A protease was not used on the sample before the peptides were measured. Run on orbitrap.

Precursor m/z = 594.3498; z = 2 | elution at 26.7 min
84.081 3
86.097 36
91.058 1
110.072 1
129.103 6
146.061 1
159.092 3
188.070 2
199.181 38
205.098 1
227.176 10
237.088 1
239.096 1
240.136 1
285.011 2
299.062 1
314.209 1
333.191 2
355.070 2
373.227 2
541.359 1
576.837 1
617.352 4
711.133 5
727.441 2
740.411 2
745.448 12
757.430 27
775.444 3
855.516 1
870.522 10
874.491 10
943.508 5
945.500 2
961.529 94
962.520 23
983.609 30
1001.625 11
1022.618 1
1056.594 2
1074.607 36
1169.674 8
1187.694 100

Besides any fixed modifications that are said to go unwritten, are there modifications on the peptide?
None.

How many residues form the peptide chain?
9 amino acid residues.

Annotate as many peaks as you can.
y1 +W at 205.10, y2 +K at 333.19, y4 +RQ at 617.35, y5 +K at 745.45, y5++ at 373.23, y6 +E at 874.49, y7 +S at 961.53, y8 +I at 1074.61, b2 +II at 227.18, b3 +S at 314.21, b6 +EKR at 727.44, b7 +Q at 855.52, b8 +K at 983.61, y7-H2O at 943.51, y8-H2O at 1056.59, a2 at 199.18, precursor at 1187.69, internal KRQK at 541.36, immonium K-NH3 at 84.08, immonium L/I at 86.10, immonium W at 159.09

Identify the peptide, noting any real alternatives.
IISEKRQKW
Confidence in the match: 99%

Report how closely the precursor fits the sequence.
m/z (calc) = 594.3484; error = +2.4 ppm.

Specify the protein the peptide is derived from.
Chromodomain-helicase-DNA-binding protein 7 (CHD7, Q9P2D1), residues 1958 to 1966.